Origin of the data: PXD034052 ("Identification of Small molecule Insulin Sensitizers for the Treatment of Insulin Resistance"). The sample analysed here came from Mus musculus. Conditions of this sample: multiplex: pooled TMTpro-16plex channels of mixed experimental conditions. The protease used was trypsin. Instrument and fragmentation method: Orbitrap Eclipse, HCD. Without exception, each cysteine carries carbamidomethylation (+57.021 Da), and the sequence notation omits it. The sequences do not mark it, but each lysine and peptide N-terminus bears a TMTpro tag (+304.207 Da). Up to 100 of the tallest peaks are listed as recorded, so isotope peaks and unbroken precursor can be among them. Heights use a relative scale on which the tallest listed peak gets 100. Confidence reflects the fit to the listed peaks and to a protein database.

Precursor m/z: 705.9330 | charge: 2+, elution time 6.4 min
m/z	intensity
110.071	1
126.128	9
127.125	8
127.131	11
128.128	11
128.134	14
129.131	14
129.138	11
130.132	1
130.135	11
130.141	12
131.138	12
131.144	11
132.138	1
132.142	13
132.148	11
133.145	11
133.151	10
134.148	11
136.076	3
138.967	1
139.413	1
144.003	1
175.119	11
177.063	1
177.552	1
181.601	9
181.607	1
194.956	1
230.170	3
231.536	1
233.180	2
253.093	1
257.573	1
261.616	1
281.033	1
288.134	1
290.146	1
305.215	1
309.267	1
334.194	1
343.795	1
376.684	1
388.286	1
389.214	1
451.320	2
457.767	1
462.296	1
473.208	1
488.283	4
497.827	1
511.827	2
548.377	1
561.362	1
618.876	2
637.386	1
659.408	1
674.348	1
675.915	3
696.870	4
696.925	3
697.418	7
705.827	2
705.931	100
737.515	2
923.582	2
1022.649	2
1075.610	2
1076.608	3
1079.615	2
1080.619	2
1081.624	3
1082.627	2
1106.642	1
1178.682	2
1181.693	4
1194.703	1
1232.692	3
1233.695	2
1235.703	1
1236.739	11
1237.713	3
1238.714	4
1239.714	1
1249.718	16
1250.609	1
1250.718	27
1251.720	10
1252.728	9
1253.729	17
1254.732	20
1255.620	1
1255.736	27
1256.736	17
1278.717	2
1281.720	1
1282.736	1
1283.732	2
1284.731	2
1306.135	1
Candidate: KGEVVDR [fairly high, 85%]
Modifications: only the fixed ones | Error: +1.9 ppm | Backbone bonds with an ion: 5 of 6 | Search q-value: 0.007 | Measured neutral mass: 1409.851 Da | Residues the ladder does not order: G2-E3
Assigned peaks: 705.931 -> parent++ | 129.131 -> tag reporter | 128.134 -> tag reporter | 132.142 -> tag reporter | 130.141 -> tag reporter | 131.138 -> tag reporter | 133.145 -> tag reporter | 175.119 -> y1+ | 132.148 -> tag reporter | 1236.739 -> b6+ | 131.144 -> tag reporter | 127.131 -> tag reporter | 128.128 -> tag reporter | 130.135 -> tag reporter | 129.138 -> tag reporter | 134.148 -> tag reporter | 133.151 -> tag reporter | 126.128 -> tag reporter | 127.125 -> tag reporter | 697.418 -> parent-NH3++ | 488.283 -> y4+ | 696.925 -> parent-H2O++ | 618.876 -> b6++ | 923.582 -> b3+ | 1022.649 -> b4+ | 737.515 -> b1+ | 511.827 -> b4++ | 561.362 -> b5++ | 674.348 -> y6+ | 305.215 -> whole tag | 290.146 -> y2+ | 389.214 -> y3+ | 130.132 -> tag reporter | 132.138 -> tag reporter